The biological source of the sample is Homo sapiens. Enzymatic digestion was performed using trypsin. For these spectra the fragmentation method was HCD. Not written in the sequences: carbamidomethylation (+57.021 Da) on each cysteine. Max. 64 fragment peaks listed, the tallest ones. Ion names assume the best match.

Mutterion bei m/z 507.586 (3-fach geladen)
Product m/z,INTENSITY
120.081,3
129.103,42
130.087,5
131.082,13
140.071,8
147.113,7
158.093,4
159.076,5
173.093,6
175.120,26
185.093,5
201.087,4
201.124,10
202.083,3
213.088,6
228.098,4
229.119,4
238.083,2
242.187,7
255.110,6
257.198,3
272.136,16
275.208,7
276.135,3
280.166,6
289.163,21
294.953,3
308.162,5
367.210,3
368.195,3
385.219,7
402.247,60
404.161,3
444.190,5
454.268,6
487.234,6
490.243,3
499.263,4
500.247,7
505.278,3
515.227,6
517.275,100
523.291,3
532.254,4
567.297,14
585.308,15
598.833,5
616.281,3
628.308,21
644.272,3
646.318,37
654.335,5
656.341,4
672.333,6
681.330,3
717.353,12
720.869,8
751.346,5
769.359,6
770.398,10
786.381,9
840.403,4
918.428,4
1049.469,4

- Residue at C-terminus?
  Arginine (R).

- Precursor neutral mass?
  Computed: 1519.736 Da. Method: (m/z − 1.00728) × 3.

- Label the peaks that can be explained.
  * 175.120 = y1
* 289.163 = y2
* 402.247 = y3
* 517.275 = y4
* 646.318 = y5
* 717.353 = y6
* 918.428 = y8
* 1049.469 = y9
* 158.093 = y1-17
* 272.136 = y2-17
* 385.219 = y3-17
* 499.263 = y4-18
* 500.247 = y4-17
* 628.308 = y5-18
* 213.088 = b2-18
* 454.268 = b4-18
* 585.308 = b5-18
* 786.381 = b7-18
* 173.093 = AE-28 internal
* 201.087 = AE internal
* 201.124 = DL-28 internal
* 202.083 = SN internal
* 229.119 = DL internal
* 242.187 = LK internal
* 404.161 = MSNA internal

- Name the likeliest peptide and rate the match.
  - ETLKMSNAEDLNR | firm

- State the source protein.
  MAU2 chromatid cohesion factor homolog (MAU2, Q9Y6X3), residues 484 to 496.

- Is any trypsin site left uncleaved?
  Cleavage did not occur after K4; the total is 1.

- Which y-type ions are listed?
  y1, y2, y3, y4, y5, y6, y8 and y9.

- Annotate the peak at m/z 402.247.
  It is y3 at m/z 402.247: the last 3 residues (LNR), charge 1+.